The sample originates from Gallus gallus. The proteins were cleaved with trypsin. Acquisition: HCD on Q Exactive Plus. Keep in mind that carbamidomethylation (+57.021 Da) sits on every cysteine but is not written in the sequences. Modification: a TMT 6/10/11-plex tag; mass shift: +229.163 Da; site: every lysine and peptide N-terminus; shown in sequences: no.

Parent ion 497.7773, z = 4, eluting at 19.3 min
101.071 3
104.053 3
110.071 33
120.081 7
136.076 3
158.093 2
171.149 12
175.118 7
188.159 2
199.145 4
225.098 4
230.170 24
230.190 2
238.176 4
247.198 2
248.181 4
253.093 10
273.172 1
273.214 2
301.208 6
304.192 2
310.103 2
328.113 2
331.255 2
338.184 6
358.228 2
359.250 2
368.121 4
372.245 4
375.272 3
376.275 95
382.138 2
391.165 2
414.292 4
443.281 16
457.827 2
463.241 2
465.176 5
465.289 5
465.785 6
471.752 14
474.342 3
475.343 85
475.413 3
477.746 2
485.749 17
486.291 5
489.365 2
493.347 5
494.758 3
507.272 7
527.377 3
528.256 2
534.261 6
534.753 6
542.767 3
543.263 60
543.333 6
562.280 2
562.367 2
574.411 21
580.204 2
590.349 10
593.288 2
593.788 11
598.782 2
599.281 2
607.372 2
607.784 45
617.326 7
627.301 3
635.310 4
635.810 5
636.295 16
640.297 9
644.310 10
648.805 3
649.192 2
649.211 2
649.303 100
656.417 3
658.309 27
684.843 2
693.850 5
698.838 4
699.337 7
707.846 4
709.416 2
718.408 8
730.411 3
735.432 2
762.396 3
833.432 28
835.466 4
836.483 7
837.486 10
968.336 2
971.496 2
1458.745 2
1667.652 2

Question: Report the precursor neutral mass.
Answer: 1987.080 Da, i.e. (m/z − 1.00728) × 4.

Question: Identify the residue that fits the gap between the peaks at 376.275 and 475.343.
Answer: The interval measures 99.068 and matches valine (V), residue mass 99.068.

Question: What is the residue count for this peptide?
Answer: Its length is 14 residues.

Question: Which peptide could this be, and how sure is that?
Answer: AAAFQDHDETVVVK - very high, 99%

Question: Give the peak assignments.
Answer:
376.275 y1
475.343 y2
238.176 y2(2+)
574.411 y3
301.208 b1
372.245 b2
443.281 b3
590.349 b4
718.408 b5
833.432 b6
485.749 b7(2+)
543.263 b8(2+)
607.784 b9(2+)
658.309 b10(2+)
707.846 b11(2+)
359.250 y1-NH3
534.261 b8-H2O(2+)
534.753 b8-NH3(2+)
598.782 b9-H2O(2+)
649.303 b10-H2O(2+)
698.838 b11-H2O(2+)
273.214 a1
171.149 int VV-CO
199.145 int VV
225.098 int DH-CO
253.093 int DH
368.121 int DHD
382.138 int HDE
101.071 imm Q
110.071 imm H
120.081 imm F
230.170 whole tag
599.281 b9-H2O(2+) 13C

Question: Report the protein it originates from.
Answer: Talin-1 (TLN1, P54939), residues 2476 to 2489.

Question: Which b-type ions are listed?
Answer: b1, b2, b3, b4, b5, b6, b7, b8, b9, b10 and b11.

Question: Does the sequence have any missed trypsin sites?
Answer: No missed cleavages.